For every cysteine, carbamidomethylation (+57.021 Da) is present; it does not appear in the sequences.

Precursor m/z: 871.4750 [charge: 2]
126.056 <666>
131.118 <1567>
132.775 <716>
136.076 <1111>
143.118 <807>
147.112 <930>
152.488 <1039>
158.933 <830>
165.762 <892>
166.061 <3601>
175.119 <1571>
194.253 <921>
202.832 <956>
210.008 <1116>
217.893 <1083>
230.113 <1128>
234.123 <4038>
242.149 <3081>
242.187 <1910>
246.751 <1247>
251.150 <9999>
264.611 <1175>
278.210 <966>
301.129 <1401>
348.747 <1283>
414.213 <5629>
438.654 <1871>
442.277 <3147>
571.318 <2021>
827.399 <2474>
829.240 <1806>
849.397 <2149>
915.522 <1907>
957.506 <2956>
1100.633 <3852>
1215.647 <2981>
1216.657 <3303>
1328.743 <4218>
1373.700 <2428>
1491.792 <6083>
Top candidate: IHYLDTTTLIEPVAR
Estimated confidence: 99%
Also possible: none found
Modified residues: none
Matched intensity: 50%
Cleavages seen: 7 of 14
Protein match: Adapter molecule crk (Crk, Q64010)
Location: 106-120
Observed mass: 1740.935 Da
Residues the ladder does not order: I1-H2, T6-I10, P12-A14
What each peak is: Imm-Y (136.076); y1 (175.119); b2 (251.150); int(HY) (301.129); b3 (414.213); y4 (442.277); y5 (571.318); y10 (1100.633); y11 (1215.647); y11 isotope (1216.657); y12 (1328.743); y13 (1491.792)

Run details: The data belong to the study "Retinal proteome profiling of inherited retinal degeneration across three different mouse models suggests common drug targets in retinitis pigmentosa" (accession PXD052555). The sample originates from Mus musculus. Recorded for this sample: material: retina; genotype: wild type; health: healthy; time: postnatal day 38; setting: dark rearing to postnatal day 28, then cyclic light rearing for 9 days; sex: female. Proteolysis was carried out with trypsin. Instrument: Q Exactive, HCD.